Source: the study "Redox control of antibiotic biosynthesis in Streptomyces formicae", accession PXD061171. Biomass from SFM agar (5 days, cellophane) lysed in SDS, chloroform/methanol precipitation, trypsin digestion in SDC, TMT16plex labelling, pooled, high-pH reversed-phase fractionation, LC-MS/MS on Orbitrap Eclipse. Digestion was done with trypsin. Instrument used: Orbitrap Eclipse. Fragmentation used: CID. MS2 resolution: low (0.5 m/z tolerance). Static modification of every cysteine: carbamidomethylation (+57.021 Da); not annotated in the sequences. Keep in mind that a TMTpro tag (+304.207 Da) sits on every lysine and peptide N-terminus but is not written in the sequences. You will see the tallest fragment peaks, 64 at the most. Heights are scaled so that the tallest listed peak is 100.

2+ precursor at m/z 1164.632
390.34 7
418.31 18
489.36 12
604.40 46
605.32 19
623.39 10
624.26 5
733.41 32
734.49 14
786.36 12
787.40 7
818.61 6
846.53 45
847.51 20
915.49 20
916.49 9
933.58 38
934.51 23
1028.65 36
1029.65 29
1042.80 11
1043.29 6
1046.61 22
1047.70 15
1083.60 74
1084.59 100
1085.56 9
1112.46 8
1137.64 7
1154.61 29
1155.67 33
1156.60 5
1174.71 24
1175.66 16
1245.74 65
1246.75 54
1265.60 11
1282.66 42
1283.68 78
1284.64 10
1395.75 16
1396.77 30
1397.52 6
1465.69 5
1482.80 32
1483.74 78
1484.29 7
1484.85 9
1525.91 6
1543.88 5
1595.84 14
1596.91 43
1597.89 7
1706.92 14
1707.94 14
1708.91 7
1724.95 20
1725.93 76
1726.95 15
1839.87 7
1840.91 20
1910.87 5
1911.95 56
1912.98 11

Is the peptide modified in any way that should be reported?
The answer is no.

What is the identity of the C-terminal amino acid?
Arginine (R).

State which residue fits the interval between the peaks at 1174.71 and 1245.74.
Gap 71.03: alanine (A), residue mass 71.04.

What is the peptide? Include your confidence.
LADELSIQAPSLYWYVR
Conf.: firm, 99%

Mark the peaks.
a1 at 390.34 | b1 at 418.31 | b2 at 489.36 | b3 at 604.40 | y4 at 623.39 | y4 isotope at 624.26 | b4 at 733.41 | b4 isotope at 734.49 | y5 at 786.36 | y5 isotope at 787.40 | a5 at 818.61 | b5 at 846.53 | b5 isotope at 847.51 | b6-H2O at 915.49 | b6-H2O isotope at 916.49 | b6 at 933.58 | b6 isotope at 934.51 | b7-H2O at 1028.65 | b7-H2O isotope at 1029.65 | b7 at 1046.61 | b7 isotope at 1047.70 | y8 at 1083.60 | y9-NH3 at 1137.64 | y9 at 1154.61 | parent-H2O++ at 1155.67 | b8 at 1174.71 | b8 isotope at 1175.66 | b9 at 1245.74 | b9 isotope at 1246.75 | y10-NH3 at 1265.60 | y10 at 1282.66 | y11 at 1395.75 | y12-NH3 at 1465.69 | y12 at 1482.80 | b12-NH3 at 1525.91 | y13 at 1595.84 | y14-H2O at 1706.92 | y14 at 1724.95 | y15 at 1839.87 | y16 at 1910.87

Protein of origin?
Transcriptional regulator, TetR family (KY5_4078c, A0A291QC63), residues 44 to 60.